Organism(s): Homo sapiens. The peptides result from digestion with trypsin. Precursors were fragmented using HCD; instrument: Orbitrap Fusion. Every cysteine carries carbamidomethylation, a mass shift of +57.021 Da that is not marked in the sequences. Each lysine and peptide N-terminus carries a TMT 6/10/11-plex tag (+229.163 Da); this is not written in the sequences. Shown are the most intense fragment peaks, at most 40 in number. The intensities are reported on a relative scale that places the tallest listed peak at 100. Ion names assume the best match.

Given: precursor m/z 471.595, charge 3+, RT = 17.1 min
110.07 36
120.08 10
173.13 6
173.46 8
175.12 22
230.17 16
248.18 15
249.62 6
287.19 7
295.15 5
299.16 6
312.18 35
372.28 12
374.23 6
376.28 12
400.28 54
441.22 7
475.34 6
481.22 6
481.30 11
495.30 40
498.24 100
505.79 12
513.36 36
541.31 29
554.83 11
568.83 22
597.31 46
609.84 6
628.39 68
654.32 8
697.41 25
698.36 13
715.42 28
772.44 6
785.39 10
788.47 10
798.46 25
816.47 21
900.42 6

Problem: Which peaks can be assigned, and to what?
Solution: 175.12 y_1 +R, 312.18 y_2 +H, 441.22 y_3 +E, 498.24 y_4 +G, 249.62 y_4 2+, 597.31 y_5 +V, 299.16 y_5 2+, 698.36 y_6 +T, 785.39 y_7 +S, 900.42 y_8 +D, 287.19 b_1 +G, 400.28 b_2 +I, 513.36 b_3 +I, 628.39 b_4 +D, 715.42 b_5 +S, 816.47 b_6 +T, 295.15 y_2-NH3, 481.22 y_4-NH3, 697.41 b_5-H2O, 798.46 b_6-H2O, 372.28 a_2, 788.47 a_6, 110.07 immonium H, 230.17 whole tag

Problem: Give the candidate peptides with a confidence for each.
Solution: GIIDSTVGEHR - almost certain

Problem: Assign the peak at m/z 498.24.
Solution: mz=498.24; ion=y_4; description=the last 4 residues (GEHR), charge 1+

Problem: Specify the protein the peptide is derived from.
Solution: Plasma membrane calcium-transporting ATPase 4 (ATP2B4, P23634), residues 767 to 777.

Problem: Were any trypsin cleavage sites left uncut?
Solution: None present.

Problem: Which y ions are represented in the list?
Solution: y1, y2, y3, y4, y5, y6, y7 and y8.